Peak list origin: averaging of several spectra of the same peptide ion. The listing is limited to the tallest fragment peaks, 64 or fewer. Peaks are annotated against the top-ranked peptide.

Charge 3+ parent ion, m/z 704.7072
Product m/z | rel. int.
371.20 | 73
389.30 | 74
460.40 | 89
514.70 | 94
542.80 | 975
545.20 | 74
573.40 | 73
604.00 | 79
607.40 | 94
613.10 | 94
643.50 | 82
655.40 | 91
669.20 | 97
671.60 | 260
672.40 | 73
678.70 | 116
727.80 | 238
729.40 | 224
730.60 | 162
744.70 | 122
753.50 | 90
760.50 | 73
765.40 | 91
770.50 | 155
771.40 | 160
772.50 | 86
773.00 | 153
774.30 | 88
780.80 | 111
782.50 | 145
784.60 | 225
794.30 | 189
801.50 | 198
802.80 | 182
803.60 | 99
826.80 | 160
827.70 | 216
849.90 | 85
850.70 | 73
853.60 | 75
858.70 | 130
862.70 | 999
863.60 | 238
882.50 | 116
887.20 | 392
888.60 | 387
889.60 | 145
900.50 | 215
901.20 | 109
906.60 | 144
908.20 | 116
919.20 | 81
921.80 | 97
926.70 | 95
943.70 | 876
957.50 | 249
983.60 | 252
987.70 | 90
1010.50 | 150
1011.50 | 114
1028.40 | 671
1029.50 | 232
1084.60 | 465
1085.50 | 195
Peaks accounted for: 371.20 y3-H2O | 389.30 y3 | 460.40 y4 | 514.70 b10++ | 542.80 y10++ | 545.20 b5 | 573.40 y5 | 604.00 b12-H2O++ | 613.10 b12++ | 671.60 y13++ | 770.50 b15++ | 771.40 b7 | 772.50 b7 M+1 | 784.60 y15++ | 801.50 y7 | 853.60 b17-H2O++ | 862.70 b17++ | 888.60 y8 | 889.60 y8 M+1 | 900.50 b8 | 957.50 b9 | 983.60 b19++ | 987.70 y9 | 1010.50 b10-H2O | 1011.50 b10-H2O M+1 | 1028.40 b10 | 1029.50 b10 M+1 | 1084.60 y10 | 1085.50 y10 M+1
Interpretation: DSVNELLEGAPVSLDIAELK (99%)
Modified residues: none; Molecular formula: C92H154N22O34; Matched intensity: 56%; Bonds covered: 12 of 19; Protein match: Zinc transporter ZitB (zitB, P75757); Position in protein: 207-226; Order not fixed by the main ion series: D1-E5, L14-D15, E18-L19

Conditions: Organism: Escherichia coli. The technique used to fragment the peptides was CID. Low-resolution MS/MS; allow 0.5 m/z on fragment masses.